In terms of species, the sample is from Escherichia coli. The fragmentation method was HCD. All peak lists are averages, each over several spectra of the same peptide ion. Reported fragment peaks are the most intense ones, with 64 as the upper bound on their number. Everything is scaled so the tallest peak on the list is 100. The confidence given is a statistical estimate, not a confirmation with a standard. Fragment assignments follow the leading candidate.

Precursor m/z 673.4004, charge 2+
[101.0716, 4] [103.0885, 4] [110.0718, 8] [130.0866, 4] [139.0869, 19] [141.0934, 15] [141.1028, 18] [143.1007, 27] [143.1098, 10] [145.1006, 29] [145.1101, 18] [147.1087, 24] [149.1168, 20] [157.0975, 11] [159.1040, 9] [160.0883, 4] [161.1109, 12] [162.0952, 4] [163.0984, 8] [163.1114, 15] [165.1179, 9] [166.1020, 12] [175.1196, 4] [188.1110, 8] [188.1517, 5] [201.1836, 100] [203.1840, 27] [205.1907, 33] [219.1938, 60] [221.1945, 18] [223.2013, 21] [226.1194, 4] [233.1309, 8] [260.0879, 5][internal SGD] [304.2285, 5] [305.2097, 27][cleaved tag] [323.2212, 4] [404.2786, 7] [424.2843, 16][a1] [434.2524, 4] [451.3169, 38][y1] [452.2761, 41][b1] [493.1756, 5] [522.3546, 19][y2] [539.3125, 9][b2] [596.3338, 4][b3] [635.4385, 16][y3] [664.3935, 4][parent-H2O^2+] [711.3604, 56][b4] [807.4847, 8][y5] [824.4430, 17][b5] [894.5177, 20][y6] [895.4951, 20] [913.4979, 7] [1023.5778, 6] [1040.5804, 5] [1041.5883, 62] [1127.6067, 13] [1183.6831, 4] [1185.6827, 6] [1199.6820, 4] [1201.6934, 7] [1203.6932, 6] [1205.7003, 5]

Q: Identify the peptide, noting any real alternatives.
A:
1) (+304.21)-FSGDIAK(+304.21) (confidence 0.99)